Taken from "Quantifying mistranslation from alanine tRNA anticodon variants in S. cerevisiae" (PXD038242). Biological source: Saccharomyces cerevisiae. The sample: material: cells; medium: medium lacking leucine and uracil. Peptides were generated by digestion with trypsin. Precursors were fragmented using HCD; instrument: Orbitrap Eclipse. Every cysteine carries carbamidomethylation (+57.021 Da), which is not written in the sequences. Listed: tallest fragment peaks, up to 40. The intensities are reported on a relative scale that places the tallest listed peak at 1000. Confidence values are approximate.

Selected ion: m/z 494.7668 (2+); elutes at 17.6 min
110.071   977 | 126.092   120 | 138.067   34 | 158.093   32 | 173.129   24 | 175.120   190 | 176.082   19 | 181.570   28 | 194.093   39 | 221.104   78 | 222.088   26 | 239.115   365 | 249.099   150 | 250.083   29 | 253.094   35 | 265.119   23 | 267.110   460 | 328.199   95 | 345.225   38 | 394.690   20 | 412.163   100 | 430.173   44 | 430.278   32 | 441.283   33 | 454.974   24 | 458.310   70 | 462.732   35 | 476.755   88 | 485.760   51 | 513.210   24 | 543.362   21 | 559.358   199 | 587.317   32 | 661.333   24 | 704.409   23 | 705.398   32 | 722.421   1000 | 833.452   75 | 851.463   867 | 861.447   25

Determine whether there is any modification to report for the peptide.
Yes, as follows: acetylation on K6.

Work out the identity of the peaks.
175.12 is y1 +R, 345.23 is y2 +K[Acetyl], 458.31 is y3 +L, 559.36 is y4 +T, 722.42 is y5 +Y, 851.46 is y6 +E, 267.11 is b2 +HE, 430.17 is b3 +Y, 158.09 is y1-NH3, 328.20 is y2-NH3, 441.28 is y3-NH3, 704.41 is y5-H2O, 705.40 is y5-NH3, 833.45 is y6-H2O, 249.10 is b2-H2O, 412.16 is b3-H2O, 513.21 is b4-H2O, 239.12 is a2, 485.76 is p-H2O(2+), 265.12 is internal YT, 110.07 is Imm-H, 126.09 is Imm-K(ac)-NH3

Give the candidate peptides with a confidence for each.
{"HEYTLK[Acetyl]R": "confident"}

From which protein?
Aromatic/aminoadipate aminotransferase 1 (ARO8, P53090), residues 366 to 372.